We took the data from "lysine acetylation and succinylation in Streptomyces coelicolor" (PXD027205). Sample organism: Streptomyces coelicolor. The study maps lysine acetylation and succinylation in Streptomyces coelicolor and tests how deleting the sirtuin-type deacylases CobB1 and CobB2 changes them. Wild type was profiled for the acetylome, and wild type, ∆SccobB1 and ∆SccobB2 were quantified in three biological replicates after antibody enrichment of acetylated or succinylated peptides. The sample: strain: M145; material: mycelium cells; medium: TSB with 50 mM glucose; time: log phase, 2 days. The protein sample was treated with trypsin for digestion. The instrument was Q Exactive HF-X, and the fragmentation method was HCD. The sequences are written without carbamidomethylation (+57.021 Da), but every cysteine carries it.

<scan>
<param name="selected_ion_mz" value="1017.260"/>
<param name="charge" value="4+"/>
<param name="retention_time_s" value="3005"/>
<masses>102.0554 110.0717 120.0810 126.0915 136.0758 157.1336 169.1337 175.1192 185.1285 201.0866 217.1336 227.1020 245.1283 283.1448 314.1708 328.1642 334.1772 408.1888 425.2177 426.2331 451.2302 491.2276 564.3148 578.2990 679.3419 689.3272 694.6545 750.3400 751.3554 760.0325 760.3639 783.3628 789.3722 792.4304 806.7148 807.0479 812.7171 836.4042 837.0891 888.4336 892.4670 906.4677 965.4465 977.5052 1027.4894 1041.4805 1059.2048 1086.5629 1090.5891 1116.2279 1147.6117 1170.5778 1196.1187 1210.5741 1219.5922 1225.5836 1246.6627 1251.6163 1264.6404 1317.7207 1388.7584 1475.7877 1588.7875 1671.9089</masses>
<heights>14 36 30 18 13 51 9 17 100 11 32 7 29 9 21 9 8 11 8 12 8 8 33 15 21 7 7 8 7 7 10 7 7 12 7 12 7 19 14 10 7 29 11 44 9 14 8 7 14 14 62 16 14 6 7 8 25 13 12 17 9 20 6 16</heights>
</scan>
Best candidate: LAEPFYK(+42.01)GDNTFLHGYTFGGHPVSAAVGIANLDLFER 0.99
Modifications: acetylation on K7; Calculated mass: 4065.0061 Da; Explained intensity: 70%; Backbone bonds with an ion: 17 of 36; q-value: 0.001; Protein: Aminotransferase (SCO5655, O86744); Position in protein: 305-341; Neutral mass: 4065.011 Da; Order not shown by the fragments: L1-A2, P4-L13, G15-H21, P22-V23, A26-V27, F35-E36
Peak labels: 175.1192 y1 | 451.2302 y3 | 564.3148 y4 | 679.3419 y5 | 792.4304 y6 | 906.4677 y7 | 977.5052 y8 | 1090.5891 y9 | 1147.6117 y10 | 1317.7207 y12 | 1388.7584 y13 | 1475.7877 y14 | 1671.9089 y16 | 1196.1187 y23 2+ | 1264.6404 y24 2+ | 1251.6163 y34 3+ | 185.1285 b2 | 314.1708 b3 | 157.1336 a2 | 201.0866 AE internal | 217.1336 PF-CO internal | 227.1020 EP internal | 245.1283 PF internal | 334.1772 YK(+42.01) internal | 426.2331 PVSAA internal | 578.2990 PFYK(+42.01) internal | 102.0554 immonium E | 110.0717 immonium H | 120.0810 immonium F | 126.0915 immonium K(ac)-NH3 | 136.0758 immonium Y